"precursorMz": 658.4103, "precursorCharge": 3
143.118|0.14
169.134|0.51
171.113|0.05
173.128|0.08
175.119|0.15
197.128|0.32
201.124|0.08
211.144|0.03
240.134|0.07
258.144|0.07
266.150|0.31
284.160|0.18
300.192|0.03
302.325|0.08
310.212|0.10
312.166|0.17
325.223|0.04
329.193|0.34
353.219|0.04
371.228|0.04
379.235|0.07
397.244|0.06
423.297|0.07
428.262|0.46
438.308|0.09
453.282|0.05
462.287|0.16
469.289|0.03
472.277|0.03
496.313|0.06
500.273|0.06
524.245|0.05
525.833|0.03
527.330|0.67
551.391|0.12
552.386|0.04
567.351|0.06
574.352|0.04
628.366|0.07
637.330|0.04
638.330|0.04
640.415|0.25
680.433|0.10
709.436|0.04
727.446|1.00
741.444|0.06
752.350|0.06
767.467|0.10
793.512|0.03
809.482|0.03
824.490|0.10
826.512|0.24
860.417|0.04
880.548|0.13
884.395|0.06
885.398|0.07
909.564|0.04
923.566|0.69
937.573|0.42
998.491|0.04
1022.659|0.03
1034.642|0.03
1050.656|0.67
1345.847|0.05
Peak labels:
143.118	a2
169.134	internal PV-CO
171.113	b2
173.128	internal IS-CO
175.119	y1
197.128	internal PV
201.124	internal IS
211.144	internal LP
240.134	b3-H2O
258.144	b3
266.150	internal PVS-H2O
284.160	internal PVS
300.192	internal VSL
310.212	internal PVL
312.166	y3-NH3
325.223	internal KPV
329.193	y3
353.219	b4-H2O
371.228	b4
397.244	internal LPVS
423.297	internal PVLL
428.262	y4
438.308	internal KPVL
453.282	y9-H2O++
462.287	y9++
469.289	b9++
472.277	a5
496.313	internal PVSLV
500.273	b5
525.833	b10++
527.330	y5
574.352	b11++
628.366	b6
640.415	y6
709.436	y7-H2O
727.446	y7
809.482	y8-NH3
824.490	b8
826.512	y8
923.566	y9
937.573	b9
1022.659	a10
1050.656	b10
1345.847	y13
First choice: GISLEKPVLLPVSLVVPGR
Certainty: 0.99
Chemical formula: C92H161N23O24 | Monoisotopic mass: 1972.2085 Da | Precursor error: +0.3 ppm | Explained intensity: 87% | Bonds covered: 15 of 18 | Observed mass: 1972.209 Da

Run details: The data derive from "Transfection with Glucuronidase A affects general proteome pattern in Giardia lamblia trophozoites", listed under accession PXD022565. Organism: Giardia duodenalis assemblage B. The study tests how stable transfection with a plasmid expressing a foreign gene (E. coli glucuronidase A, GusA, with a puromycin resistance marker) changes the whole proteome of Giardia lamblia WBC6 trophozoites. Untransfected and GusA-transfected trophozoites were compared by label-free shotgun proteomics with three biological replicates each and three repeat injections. The sample was digested using trypsin. Acquisition details: instrument Q Exactive HF, fragmentation HCD.